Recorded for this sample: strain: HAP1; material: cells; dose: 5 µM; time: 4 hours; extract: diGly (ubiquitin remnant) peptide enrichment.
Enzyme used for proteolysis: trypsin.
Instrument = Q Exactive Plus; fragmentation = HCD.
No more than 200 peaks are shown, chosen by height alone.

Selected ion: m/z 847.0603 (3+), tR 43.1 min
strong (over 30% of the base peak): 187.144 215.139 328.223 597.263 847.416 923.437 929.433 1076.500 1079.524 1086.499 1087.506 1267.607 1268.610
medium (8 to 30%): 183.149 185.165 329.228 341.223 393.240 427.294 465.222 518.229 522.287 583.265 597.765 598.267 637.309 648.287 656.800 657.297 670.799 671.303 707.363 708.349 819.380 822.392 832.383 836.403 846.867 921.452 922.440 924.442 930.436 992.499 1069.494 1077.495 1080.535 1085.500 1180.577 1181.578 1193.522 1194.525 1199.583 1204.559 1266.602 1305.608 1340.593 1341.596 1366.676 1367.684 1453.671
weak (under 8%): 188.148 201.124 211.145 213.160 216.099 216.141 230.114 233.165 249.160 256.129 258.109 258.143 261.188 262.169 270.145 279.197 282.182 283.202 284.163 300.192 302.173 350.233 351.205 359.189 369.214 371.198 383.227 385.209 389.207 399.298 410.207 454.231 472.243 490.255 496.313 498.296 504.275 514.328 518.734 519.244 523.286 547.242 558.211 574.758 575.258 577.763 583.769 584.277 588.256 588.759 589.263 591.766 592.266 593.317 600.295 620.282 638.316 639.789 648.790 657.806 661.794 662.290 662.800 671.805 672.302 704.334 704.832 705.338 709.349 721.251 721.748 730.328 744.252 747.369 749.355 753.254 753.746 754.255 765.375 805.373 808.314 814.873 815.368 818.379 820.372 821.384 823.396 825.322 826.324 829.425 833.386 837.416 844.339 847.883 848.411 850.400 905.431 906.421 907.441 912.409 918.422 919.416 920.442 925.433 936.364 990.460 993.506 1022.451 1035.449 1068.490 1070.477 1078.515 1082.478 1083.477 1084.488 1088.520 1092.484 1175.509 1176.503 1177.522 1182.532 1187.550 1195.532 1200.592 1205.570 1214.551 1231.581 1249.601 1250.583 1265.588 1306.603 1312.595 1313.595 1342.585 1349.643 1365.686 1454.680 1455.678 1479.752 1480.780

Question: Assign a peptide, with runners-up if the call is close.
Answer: TGPIQDHTGDGNFIYSQADENQK[Label:2H(4)] (prob. 99%)

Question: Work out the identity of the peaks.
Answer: 256.129 b3, 261.188 y2-18, 262.169 y2-17, 279.197 y2, 351.205 b4-18, 369.214 b4, 393.240 y3, 454.231 internal PIQD, 504.275 y4-18, 522.287 y4, 523.286 y4 isotope, 588.256 b12-18(2+), 588.759 b12-18(2+) isotope, 589.263 b12-18(2+) 2nd isotope, 597.263 b12(2+), 597.765 b12(2+) isotope, 598.267 b12(2+) 2nd isotope, 600.295 y10(2+), 620.282 y5-17, 637.309 y5, 638.316 y5 isotope, 661.794 b13-18(2+), 662.290 b13-17(2+), 670.799 b13(2+), 671.303 b13(2+) isotope, 671.805 b13(2+) 2nd isotope, 672.302 b13(2+) 3rd isotope, 708.349 y6, 709.349 y6 isotope, 749.355 b7, 819.380 y7-17, 836.403 y7, 850.400 b8, 905.431 y8-18, 906.421 y8-17, 923.437 y8, 924.442 y8 isotope, 1022.451 b10, 1068.490 y9-18, 1086.499 y9, 1087.506 y9 isotope, 1175.509 b12-18, 1176.503 b12-17, 1182.532 y21-17(2+), 1193.522 b12, 1194.525 b12 isotope, 1195.532 b12 2nd isotope, 1199.583 y10, 1200.592 y10 isotope, 1312.595 a13, 1313.595 a13 isotope, 1340.593 b13, 1341.596 b13 isotope, 1453.671 b14, 1454.680 b14 isotope, 1455.678 b14 2nd isotope

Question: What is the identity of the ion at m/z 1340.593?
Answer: Identity of m/z 1340.593: b13 - the first 13 residues (TGPIQDHTGDGNF), charge 1+.

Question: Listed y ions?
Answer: y2, y3, y4, y5, y6, y7, y8, y9 and y10.